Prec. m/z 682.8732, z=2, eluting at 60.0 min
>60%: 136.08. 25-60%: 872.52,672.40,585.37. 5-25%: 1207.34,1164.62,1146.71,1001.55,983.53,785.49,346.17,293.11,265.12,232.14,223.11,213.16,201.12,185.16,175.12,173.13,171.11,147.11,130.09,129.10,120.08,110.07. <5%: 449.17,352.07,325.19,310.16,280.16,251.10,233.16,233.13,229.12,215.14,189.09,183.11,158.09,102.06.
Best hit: LSYESLSPSILR (confidence 0.99)
Modifications: none | Calculated monoisotopic mass: 1363.7347 Da | Precursor mass error: -2.1 ppm | Explained intensity: 69% | Cleavages seen: 7 of 11 | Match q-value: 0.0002 | Measured neutral mass: 1363.732 Da
Assignments: 175.12 -> y1 | 585.37 -> y5 | 672.40 -> y6 | 785.49 -> y7 | 872.52 -> y8 | 1001.55 -> y9 | 1164.62 -> y10 | 201.12 -> b2 | 158.09 -> y1-NH3 | 183.11 -> b2-H2O | 346.17 -> b3-H2O | 173.13 -> a2 | 223.11 -> internal-SY-CO | 251.10 -> internal-SY | 265.12 -> internal-YE-CO | 293.11 -> internal-YE | 102.06 -> immonium E | 136.08 -> immonium Y

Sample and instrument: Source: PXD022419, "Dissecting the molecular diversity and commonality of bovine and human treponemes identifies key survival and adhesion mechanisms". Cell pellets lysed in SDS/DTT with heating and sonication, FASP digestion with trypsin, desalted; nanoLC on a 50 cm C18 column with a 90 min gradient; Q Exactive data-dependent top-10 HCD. Sample conditions: material: cell pellet. Digestion protease: trypsin. For these measurements the instrument was Q Exactive.